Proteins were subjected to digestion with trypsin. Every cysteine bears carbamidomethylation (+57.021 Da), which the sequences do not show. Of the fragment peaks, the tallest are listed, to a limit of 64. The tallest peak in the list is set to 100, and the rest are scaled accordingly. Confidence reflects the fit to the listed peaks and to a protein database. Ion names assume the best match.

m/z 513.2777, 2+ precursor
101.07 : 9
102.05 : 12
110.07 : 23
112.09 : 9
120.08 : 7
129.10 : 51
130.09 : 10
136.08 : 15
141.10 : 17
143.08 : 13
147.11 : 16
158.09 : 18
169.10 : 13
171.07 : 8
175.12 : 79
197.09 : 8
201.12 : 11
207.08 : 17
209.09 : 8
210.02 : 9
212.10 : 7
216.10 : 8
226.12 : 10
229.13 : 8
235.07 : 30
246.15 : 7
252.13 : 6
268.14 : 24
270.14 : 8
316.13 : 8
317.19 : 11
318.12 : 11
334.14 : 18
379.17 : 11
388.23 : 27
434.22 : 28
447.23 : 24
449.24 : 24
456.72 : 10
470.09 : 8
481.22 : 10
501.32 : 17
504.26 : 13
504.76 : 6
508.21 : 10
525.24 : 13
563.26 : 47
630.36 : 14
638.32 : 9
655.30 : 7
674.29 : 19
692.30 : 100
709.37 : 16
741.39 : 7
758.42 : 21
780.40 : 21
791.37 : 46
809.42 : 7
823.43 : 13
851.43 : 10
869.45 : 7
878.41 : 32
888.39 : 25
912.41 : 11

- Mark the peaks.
  y1 +R at 175.12, y2 +A at 246.15, y3 +A at 317.19, y4 +A at 388.23, y5 +I at 501.32, y6 +E at 630.36, y7 +Q at 758.42, b2 +[-17.0265]-QR at 268.14, b4 +QE at 525.24, b5 +I at 638.32, b6 +A at 709.37, b7 +A at 780.40, b8 +A at 851.43, y1-NH3 at 158.09, y2-NH3 at 229.13, y7-NH3 at 741.39, y8-NH3²⁺ at 449.24, b3-NH3 at 379.17, b4-NH3 at 508.21, prec-H2O²⁺ at 504.26, prec-NH3²⁺ at 504.76, Imm-Q at 101.07, Imm-E at 102.05, Imm-R-NH3 at 112.09

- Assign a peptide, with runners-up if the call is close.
  [-17.0265]-QRQEIAAAR, 99%

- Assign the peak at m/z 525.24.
  Peak at m/z 525.24, assigned b4: the first 4 residues (QRQE), charge 1+.

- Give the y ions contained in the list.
  y1, y2, y3, y4, y5, y6 and y7.

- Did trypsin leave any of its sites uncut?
  1, after R2.